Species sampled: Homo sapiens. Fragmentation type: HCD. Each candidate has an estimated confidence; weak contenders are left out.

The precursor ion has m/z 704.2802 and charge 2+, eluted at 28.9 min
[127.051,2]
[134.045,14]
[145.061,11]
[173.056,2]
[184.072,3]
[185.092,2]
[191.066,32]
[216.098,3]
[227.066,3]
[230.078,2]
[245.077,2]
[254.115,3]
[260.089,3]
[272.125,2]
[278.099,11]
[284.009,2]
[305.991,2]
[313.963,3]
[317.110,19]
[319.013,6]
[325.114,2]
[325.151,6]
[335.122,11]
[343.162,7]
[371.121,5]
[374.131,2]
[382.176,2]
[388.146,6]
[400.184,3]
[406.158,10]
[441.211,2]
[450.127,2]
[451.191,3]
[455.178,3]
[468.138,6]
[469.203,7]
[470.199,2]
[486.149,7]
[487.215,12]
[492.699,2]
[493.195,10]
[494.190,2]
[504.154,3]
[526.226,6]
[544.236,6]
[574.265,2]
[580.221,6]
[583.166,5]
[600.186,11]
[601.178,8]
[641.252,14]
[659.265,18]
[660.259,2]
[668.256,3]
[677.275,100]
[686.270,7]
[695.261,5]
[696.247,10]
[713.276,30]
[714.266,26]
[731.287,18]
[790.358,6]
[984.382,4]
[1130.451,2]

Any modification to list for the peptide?
Yes. To be listed: deamidation on N2.

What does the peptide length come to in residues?
The peptide is 15 residues long.

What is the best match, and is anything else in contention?
EN(+0.98)GSDNLPSSAGSGD
Match confidence: near certain, 99%

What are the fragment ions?
127.051 is int GS-H2O, 134.045 is y1, 145.061 is int GS, 173.056 is y2-H2O, 185.092 is int PS, 191.066 is y2, 216.098 is int SAG, 227.066 is b2-H2O, 230.078 is int DN, 245.077 is b2, 254.115 is int PSS-H2O, 260.089 is y3-H2O, 272.125 is int PSS, 278.099 is y3, 317.110 is y4-H2O, 335.122 is y4, 343.162 is int DNL, 371.121 is b4-H2O, 374.131 is int GSDN, 388.146 is y5-H2O, 400.184 is int PSSAG, 406.158 is y5, 486.149 is b5-H2O, 487.215 is int PSSAGS, 493.195 is y6, 504.154 is b5, 580.221 is y7, 600.186 is b6-H2O, 601.178 is b6-NH3, 659.265 is y8-H2O, 677.275 is y8, 713.276 is b7-H2O, 714.266 is b7-NH3, 731.287 is b7, 790.358 is y9, 984.382 is b10-H2O, 1130.451 is b12